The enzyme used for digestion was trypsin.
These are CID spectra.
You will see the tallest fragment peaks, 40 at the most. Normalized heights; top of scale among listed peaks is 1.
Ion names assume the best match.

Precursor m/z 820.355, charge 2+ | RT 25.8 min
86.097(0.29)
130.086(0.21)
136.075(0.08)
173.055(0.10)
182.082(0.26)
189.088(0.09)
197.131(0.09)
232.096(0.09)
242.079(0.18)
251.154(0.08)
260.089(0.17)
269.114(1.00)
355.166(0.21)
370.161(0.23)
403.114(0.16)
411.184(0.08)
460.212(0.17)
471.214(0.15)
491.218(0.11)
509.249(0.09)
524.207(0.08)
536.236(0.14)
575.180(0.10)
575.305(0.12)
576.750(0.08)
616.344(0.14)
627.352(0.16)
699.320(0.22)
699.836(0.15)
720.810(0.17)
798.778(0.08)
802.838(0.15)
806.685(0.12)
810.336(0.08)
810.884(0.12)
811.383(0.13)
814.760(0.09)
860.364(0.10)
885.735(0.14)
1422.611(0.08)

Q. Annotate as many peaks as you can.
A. y1 = 182.08; y2 = 269.11; y3 = 370.16; y4 = 471.21; b2 = 173.06; b3 = 260.09; b5 = 536.24; b3-18 = 242.08; b4-18 = 355.17; a3 = 232.10; internal TS = 189.09; imm(L/I) = 86.10; imm(Y) = 136.08

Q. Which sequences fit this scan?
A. DGSLYSWC(cam)SLTTSY - 99%